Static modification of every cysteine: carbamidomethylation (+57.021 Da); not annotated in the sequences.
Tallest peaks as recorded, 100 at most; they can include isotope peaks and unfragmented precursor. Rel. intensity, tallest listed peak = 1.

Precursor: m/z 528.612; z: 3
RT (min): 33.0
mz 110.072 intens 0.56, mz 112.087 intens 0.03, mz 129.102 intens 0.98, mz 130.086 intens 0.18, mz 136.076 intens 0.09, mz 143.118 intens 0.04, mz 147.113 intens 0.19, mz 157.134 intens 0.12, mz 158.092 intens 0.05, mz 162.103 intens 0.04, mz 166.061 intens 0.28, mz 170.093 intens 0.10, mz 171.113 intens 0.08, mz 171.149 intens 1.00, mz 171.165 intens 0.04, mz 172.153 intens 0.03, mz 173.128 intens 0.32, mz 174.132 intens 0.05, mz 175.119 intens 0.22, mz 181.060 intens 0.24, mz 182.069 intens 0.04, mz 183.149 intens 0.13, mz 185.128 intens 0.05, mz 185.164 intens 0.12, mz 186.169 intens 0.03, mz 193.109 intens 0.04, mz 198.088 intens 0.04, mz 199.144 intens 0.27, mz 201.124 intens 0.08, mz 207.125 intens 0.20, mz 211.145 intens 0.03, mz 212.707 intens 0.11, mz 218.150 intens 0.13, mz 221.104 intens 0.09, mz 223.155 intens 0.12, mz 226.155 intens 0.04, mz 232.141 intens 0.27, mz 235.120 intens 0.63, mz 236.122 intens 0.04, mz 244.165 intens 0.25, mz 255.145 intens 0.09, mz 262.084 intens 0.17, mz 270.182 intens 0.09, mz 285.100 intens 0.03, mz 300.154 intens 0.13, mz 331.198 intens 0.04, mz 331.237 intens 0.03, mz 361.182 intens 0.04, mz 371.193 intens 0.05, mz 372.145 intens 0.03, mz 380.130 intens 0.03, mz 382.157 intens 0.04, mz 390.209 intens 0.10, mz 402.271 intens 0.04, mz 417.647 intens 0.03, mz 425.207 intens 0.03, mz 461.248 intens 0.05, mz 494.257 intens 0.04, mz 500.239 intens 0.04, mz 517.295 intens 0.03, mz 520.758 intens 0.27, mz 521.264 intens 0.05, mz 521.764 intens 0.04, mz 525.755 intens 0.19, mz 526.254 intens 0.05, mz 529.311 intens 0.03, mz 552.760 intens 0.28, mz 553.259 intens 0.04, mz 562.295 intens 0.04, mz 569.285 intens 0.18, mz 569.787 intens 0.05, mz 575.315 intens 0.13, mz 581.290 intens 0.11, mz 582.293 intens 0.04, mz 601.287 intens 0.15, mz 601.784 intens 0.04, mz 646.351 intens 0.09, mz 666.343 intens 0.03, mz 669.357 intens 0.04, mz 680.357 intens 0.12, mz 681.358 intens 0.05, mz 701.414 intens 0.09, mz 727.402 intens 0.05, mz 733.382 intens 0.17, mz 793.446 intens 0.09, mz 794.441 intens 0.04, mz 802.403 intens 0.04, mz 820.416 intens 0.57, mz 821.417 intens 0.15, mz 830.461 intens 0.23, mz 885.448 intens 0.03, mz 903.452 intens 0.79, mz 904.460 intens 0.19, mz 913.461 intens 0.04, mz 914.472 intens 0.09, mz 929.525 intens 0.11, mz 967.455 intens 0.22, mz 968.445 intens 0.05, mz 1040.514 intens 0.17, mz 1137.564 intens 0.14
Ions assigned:
mz,ion
175.119,y_1 +R
232.141,y_2 +G
361.182,y_3 +E
575.315,y_5 +TI
646.351,y_6 +A
733.382,y_7 +S
820.416,y_8 +S
967.455,y_9 +M[+15.9949]
552.760,y_10(2+) +H
601.287,y_11(2+) +P
199.144,b_2 +VV
270.182,b_3 +A
158.092,y_1-NH3
802.403,y_8-H2O
903.452,y_9-CH4SO
1040.514,y_10-CH4SO
520.758,y_10-CH4SO(2+)
1137.564,y_11-CH4SO
569.285,y_11-CH4SO(2+)
171.149,a_2
300.154,int IEG
382.157,int PHM[+15.9949]
110.072,Imm-H
112.087,Imm-R-NH3
172.153,a_2 13C
521.264,y_10-CH4SO(2+) 13C
521.764,y_10-CH4SO(2+) 13C2
553.259,y_10(2+) 13C
569.787,y_11-CH4SO(2+) 13C
601.784,y_11(2+) 13C
821.417,y_8 13C
904.460,y_9-CH4SO 13C
Possible peptides:
1. VVALPHM[+15.9949]SSATIEGR (99%)
PTMs: oxidation on M7 | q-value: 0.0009 | Protein match: Glyoxylate reductase (HYPDE_41643, N0BHT9) | Residues the ladder does not order: T11-I12
Probably co-isolated: KVEALDALAK (2+), giving y_1 147.113, y_2 218.150, y_4 402.271, y_5 517.295, y_7 701.414, b_7 727.402, y_8 830.461, y_9 929.525

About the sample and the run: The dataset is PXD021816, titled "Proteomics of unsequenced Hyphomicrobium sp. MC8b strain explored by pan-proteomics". Organism of origin: Hyphomicrobium sp. MC8b. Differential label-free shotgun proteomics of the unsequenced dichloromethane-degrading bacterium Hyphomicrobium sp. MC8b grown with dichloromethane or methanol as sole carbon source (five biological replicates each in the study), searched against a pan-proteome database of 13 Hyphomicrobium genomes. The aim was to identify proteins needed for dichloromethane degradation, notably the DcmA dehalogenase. Sample conditions: strain: MC8b; material: cells; medium: mineral minimal medium; time: exponential phase; genome: PRJEB40967. Proteins were cut into peptides with trypsin. MS/MS acquired on Q Exactive HF.